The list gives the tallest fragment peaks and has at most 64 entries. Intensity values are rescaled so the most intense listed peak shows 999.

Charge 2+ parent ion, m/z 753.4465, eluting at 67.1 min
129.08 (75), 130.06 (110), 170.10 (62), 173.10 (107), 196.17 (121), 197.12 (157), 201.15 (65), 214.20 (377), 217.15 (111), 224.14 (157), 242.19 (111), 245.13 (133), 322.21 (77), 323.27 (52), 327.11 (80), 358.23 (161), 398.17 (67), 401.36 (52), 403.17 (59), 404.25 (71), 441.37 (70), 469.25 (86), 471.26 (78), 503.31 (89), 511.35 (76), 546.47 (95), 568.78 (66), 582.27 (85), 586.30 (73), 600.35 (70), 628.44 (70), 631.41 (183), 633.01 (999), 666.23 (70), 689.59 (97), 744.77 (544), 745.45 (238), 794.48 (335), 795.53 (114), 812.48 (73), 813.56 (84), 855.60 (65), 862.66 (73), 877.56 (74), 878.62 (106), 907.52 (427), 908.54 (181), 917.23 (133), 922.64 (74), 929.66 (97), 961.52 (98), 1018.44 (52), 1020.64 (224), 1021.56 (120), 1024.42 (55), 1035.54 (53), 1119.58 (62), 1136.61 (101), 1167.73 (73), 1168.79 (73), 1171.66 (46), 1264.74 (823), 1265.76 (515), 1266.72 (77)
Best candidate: QLPFLLYQVTRK
Reliability: secure, 99%
Runners-up: n/a
Precursor error: +1.2 ppm
Organism: Homo sapiens
Neutral mass: 1504.878 Da
Residues the ladder does not order: T10-K12
Peak assignments:
y1-H2O	129.08
y1-NH3	130.06
a2	214.20
b2-H2O	224.14
b2	242.19
b3-NH3	322.21
y3	404.25
b4-NH3	469.25
y4	503.31
b5-NH3	582.27
y5	631.41
y10^2	633.01
y11^2	689.59
prec-H2O^2	744.77
y6	794.48
y6 13C	795.53
y7	907.52
y7 13C	908.54
y8	1020.64
y8 13C	1021.56
y9	1167.73
y10	1264.74
y10 13C	1265.76

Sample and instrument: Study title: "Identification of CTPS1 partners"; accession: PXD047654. The sample analysed here came from Homo sapiens. Conditions of this sample: strain: HEK293T; material: cells; extract: GFP-Trap immunoprecipitate, on-bead tryptic digest. Peptides were produced with trypsin as the protease. Note that the data were acquired on Orbitrap Fusion with HCD fragmentation. Fragment tolerance: 0.5 m/z.